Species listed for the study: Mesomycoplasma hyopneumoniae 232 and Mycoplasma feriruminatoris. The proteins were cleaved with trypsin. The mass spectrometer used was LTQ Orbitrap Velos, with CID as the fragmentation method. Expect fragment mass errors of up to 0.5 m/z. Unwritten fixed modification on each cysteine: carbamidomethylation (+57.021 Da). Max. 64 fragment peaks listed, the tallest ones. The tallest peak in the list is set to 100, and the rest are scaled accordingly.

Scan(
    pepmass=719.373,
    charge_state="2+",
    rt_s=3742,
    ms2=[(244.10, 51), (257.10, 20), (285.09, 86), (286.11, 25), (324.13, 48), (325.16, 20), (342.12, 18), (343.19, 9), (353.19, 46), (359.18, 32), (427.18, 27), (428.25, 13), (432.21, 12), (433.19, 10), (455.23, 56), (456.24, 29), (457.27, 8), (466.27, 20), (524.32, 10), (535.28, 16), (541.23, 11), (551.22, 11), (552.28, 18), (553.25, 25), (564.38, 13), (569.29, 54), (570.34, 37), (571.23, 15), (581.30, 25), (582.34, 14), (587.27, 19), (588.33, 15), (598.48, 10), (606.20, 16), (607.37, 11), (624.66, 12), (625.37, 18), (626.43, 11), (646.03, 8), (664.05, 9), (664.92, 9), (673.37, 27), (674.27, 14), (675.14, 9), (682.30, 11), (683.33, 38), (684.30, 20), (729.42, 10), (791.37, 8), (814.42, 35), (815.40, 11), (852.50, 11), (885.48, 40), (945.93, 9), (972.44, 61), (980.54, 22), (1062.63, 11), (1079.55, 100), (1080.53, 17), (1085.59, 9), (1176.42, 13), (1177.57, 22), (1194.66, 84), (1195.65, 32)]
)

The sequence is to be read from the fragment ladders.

Precursor m/z 719.373 at 2+ works out to 1436.731 Da neutral mass.

y-ion ladder, read starting at the C-terminus, from H2O plus a proton (19.018):
y2 244.10: +225.08 = a gap that could be K/Q + P
y3 359.18: +115.08 = D
y(n) 814.42: +455.24 = an unassigned stretch
y(n) 885.48: +71.06 = A
y(n) 972.44: +86.96 = S
y(n) 1085.59: +113.15 = L/I
Difference between MH+ and the last y ion: 352.15 = an unassigned stretch

From the N-terminus, the b series, with one proton (1.007) as its origin:
b(n) 353.19: +352.18 = an unassigned stretch
b(n) 466.27: +113.08 = L/I
b(n) 553.25: +86.98 = S
b(n) 852.50: +299.25 = a gap that could be L/I + W
b(n) 980.54: +128.04 = K/Q
b(n) 1079.55: +99.01 = V
b(n) 1194.66: +115.11 = D
Whole peptide (MH+, less water) minus the last b ion: 225.07 = a gap that could be K/Q + P

Across the two ladders, b 852.50 to the complement of y 814.42: 228.17 = a gap that could be D + L/I, or E + V, or M + P, or N + N

So far the sequence reads [352.18 Da]LSA[228.17 Da](K/Q)VD[225.08 Da], with masses in place of the unread parts. Each L may be isoleucine.

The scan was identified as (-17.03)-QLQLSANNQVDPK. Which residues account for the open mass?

352.18 Da is (-17.03)-QLQ, whose residues add up to 352.175.
228.17 Da is NN, whose residues add up to 228.086.
225.08 Da is PK, whose residues add up to 225.148.
The peptide's calculated mass is 1436.726 Da.

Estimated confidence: 0.99
Matched peaks: 244.10 -> y2, 353.19 -> b3, 359.18 -> y3, 466.27 -> b4, 535.28 -> b5-H2O, 553.25 -> b5, 569.29 -> y5-NH3, 664.05 -> y12++, 683.33 -> y6-NH3, 684.30 -> y6-NH3 M+1, 814.42 -> y7, 815.40 -> y7 M+1, 852.50 -> b8, 885.48 -> y8, 972.44 -> y9, 980.54 -> b9, 1079.55 -> b10, 1080.53 -> b10 M+1, 1085.59 -> y10, 1177.57 -> b11-NH3, 1194.66 -> b11, 1195.65 -> b11 M+1